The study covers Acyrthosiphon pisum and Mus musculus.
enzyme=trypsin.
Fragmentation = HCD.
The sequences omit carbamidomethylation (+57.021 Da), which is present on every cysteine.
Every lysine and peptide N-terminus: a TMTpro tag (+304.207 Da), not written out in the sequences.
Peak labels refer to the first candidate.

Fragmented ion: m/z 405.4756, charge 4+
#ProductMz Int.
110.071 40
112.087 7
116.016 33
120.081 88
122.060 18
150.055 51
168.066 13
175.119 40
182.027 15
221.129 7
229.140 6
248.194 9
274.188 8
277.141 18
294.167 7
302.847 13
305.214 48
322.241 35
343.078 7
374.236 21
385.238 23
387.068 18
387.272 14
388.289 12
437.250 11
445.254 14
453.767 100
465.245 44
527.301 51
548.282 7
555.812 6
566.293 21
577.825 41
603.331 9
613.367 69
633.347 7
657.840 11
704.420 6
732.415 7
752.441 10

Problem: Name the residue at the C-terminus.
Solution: R, arginine.

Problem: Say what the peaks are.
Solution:
ion	m/z
y1 +R	175.12
y2 +V	274.19
y3 +L	387.27
y5 +PE	613.37
y6(2+) +R	385.24
y7(2+) +H	453.77
y7(3+)	302.85
y8(2+) +F	527.30
y9(2+) +T	577.83
b1 +C	465.25
b2 +T	566.29
y6-NH3	752.44
y7-NH3(2+)	445.25
b2-H2O	548.28
a1	437.25
internal-HR	294.17
Imm-H	110.07
Imm-R-NH3	112.09
Imm-F	120.08
intact tag	305.21

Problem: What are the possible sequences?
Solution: CTFHRPELVR
Estimated confidence: 99%

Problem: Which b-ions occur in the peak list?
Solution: b1 and b2.

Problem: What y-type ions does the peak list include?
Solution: y1, y2, y3, y5, y6, y7, y8 and y9.

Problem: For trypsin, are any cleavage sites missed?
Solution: Missed sites: 0.